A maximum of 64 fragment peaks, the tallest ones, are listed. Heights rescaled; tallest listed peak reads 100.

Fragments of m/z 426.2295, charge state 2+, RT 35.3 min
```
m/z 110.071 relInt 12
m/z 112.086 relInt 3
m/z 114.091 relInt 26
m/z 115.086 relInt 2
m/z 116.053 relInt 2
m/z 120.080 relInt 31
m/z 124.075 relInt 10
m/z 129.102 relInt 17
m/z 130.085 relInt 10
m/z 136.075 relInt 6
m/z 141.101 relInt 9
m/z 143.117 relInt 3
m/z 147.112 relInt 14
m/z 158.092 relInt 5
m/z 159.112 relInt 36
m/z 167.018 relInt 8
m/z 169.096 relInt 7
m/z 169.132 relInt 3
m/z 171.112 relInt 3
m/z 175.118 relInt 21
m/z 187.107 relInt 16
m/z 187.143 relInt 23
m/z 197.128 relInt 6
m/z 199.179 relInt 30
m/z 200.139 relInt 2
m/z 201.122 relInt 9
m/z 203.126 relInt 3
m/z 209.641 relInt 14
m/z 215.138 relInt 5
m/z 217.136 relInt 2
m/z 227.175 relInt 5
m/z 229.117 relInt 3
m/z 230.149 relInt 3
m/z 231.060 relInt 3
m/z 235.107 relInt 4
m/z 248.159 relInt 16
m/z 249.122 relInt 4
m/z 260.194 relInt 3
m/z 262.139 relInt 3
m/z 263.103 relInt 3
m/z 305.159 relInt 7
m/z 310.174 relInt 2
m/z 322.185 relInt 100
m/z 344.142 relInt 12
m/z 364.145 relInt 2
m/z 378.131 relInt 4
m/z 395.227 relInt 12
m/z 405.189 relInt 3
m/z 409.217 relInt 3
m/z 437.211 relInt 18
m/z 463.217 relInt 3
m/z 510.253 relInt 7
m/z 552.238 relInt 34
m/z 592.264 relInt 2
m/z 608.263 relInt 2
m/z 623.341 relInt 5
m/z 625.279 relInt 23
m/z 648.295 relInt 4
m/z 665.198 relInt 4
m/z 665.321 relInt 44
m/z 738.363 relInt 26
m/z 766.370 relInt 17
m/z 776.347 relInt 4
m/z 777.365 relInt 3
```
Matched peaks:
147.112: y1
248.159: y2
395.227: y3
510.253: y4
625.279: y5
738.363: y6
227.175: b2
129.102: y1-H2O
130.085: y1-NH3
230.149: y2-H2O
199.179: a2
344.142: int. LDD
364.145: int. DFT
378.131: int. DDF
120.080: immonium F
Top candidate: ILDDFTK
How sure: firm
Modified residues: none; Chemical formula: C39H62N8O13; Calculated mass: 850.4436 Da; Share of listed intensity explained: 29%; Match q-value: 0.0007; Order taken from the database: none

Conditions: Protease for the digest: trypsin. Recorded on Q Exactive HF-X.